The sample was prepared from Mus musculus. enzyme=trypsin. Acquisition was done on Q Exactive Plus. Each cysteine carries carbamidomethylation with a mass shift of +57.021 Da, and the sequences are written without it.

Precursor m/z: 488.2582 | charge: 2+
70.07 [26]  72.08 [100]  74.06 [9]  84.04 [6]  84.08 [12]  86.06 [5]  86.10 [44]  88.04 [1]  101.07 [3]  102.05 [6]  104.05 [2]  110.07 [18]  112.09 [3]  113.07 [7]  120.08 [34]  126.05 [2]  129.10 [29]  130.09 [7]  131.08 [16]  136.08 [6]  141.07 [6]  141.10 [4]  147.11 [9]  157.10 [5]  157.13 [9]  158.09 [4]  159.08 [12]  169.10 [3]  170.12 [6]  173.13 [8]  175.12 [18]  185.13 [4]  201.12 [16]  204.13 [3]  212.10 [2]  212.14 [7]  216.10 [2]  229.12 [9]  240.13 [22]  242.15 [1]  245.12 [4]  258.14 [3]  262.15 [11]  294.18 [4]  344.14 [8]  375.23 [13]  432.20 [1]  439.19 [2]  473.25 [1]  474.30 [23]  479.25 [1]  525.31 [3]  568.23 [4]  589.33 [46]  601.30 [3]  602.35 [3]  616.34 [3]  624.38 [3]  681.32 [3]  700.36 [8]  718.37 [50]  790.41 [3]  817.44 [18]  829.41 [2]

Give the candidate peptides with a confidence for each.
{"GTVEDVISR": "confident"}

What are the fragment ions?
[(72.08, "Imm-V"), (718.37, "y6+"), (589.33, "y5+"), (86.10, "Imm-L/I"), (474.30, "y4+"), (240.13, "b3-H2O+"), (817.44, "y7+"), (175.12, "y1+"), (201.12, "int(TV)"), (131.08, "a2+"), (375.23, "y3+"), (159.08, "b2+"), (262.15, "y2+"), (229.12, "int(VE)"), (74.06, "Imm-T"), (173.13, "int(TV-CO)"), (700.36, "y6-H2O+"), (344.14, "int(VED)"), (141.07, "b2-H2O+"), (84.04, "Imm-E-H2O"), (102.05, "Imm-E"), (245.12, "y2-NH3+"), (158.09, "y1-NH3+"), (112.09, "Imm-R-NH3"), (258.14, "b3+"), (479.25, "p-H2O++"), (88.04, "Imm-D")]